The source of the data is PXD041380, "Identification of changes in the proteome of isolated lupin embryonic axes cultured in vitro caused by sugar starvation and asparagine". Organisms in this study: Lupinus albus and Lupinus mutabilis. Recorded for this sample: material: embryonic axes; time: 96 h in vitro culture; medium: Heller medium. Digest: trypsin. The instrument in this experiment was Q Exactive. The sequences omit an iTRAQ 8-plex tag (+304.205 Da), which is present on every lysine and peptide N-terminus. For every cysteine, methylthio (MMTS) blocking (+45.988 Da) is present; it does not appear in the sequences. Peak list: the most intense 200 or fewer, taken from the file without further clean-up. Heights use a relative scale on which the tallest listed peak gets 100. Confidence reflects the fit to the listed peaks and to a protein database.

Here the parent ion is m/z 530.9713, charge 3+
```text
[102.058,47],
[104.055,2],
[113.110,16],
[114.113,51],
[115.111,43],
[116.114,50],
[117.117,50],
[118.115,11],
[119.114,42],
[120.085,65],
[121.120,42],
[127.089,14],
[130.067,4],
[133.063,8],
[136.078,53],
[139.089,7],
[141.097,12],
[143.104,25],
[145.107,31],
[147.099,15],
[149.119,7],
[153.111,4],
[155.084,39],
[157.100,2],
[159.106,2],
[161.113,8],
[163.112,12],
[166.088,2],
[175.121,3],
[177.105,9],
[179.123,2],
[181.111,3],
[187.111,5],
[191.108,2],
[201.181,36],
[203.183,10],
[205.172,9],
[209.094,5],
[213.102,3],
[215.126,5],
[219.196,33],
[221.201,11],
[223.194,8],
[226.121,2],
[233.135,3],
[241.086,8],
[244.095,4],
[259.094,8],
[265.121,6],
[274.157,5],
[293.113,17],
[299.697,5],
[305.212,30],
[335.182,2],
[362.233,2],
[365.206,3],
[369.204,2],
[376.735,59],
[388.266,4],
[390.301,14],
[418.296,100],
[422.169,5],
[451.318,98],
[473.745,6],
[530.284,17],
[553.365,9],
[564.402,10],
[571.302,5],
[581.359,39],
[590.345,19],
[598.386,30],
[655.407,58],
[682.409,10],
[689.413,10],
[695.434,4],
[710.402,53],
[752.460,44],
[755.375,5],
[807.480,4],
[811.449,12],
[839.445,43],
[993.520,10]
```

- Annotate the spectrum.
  {"451.318": "y1 +K", "598.386": "y2 +F", "299.697": "y2^2", "655.407": "y3 +G", "752.460": "y4 +P", "376.735": "y4^2", "418.296": "b1 +I", "581.359": "b2 +Y", "710.402": "b3 +E", "839.445": "b4 +E", "993.520": "b6 +PG", "390.301": "a1", "553.365": "a2", "682.409": "a3", "811.449": "a4", "259.094": "internal EE", "265.121": "internal YE-CO", "293.113": "internal YE", "305.212": "intact tag", "113.110": "reporter", "114.113": "reporter", "115.111": "reporter", "116.114": "reporter", "117.117": "reporter", "118.115": "reporter", "119.114": "reporter", "121.120": "reporter"}

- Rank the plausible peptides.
  IYEEPGFK [0.99]

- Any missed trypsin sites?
  The peptide contains none.

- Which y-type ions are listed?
  y1, y2, y3 and y4.